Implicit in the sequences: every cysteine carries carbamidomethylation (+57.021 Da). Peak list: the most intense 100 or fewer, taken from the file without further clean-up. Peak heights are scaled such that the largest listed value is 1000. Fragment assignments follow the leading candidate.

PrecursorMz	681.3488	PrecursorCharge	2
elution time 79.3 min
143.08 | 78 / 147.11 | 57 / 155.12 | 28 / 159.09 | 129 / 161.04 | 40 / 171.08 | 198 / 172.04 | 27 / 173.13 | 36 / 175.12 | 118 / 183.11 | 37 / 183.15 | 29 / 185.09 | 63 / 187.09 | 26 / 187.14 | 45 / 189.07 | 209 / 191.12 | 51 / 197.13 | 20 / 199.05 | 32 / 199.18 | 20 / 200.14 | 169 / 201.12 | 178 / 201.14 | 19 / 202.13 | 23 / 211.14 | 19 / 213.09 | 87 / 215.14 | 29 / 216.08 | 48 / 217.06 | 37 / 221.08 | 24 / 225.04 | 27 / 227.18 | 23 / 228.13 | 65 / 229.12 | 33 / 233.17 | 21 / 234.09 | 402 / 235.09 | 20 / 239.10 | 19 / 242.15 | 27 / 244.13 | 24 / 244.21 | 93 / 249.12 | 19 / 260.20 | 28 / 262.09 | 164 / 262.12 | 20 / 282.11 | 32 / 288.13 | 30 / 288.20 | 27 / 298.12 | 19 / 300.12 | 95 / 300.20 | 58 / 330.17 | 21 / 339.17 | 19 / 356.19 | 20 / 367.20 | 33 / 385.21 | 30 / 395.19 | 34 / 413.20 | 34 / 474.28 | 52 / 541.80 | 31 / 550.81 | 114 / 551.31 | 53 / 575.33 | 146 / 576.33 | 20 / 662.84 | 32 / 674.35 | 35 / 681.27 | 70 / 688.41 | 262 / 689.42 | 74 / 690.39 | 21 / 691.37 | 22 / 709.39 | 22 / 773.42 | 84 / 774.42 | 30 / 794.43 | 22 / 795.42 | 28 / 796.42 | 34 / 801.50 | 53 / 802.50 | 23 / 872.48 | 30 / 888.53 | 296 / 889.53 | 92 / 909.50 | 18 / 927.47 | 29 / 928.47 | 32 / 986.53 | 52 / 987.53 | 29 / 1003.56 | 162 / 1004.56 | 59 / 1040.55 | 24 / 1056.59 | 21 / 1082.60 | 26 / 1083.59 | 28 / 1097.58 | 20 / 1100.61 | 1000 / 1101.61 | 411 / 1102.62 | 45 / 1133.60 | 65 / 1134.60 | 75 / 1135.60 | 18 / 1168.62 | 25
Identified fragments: 1100.61 y9; 1101.61 y9 iso1; 234.09 a2; 888.53 y7; 688.41 y5; 201.12 internal-SI; 262.09 b2; 1003.56 y8; 575.33 y4; 159.09 immonium W; 175.12 y1; 550.81 y9 2+; 300.12 internal-PDS; 889.53 y7 iso1; 213.09 internal-PD; 689.42 y5 iso1; 185.09 internal-PD-CO; 1004.56 y8 iso1; 551.31 y9 2+ iso1; 801.50 y6; 474.28 y3; 986.53 y8-NH3; 1102.62 y9 iso2; 187.14 internal-LT-CO; 183.11 internal-SI-H2O; 173.13 internal-SI-CO; 413.20 internal-PDSI; 282.11 internal-PDS-H2O; 541.80 y9-H2O 2+; 288.13 internal-TW; 987.53 y8-NH3 iso1; 215.14 internal-LT; 1083.59 y9-NH3; 288.20 y2; 1082.60 y9-H2O; 802.50 y6 iso1; 202.13 internal-SI iso1; 227.18 internal-IL; 199.18 internal-IL-CO; 576.33 y4 iso1; 235.09 a2 iso1; 197.13 internal-LT-H2O
Putative peptide: CTPDSILTWIR (confidence 99%)
Mods: only the fixed ones; Calculated monoisotopic mass: 1360.6809 Da; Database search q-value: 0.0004; Protein match: Phospholipase B-like (EHI_114320, C4M8M7); Residues: 298-308; Stretches of unproven order: C1-T2

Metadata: Biological source: Entamoeba histolytica HM-1:IMSS. Conditions of this sample: strain: HM-1:IMSS; material: trophozoites; genotype: HA-EhRacM overexpression; treatment: DSP crosslinking; medium: BIS medium; extract: anti-HA co-immunoprecipitation eluate. The protease here was trypsin. Acquisition was done on Orbitrap Fusion Lumos.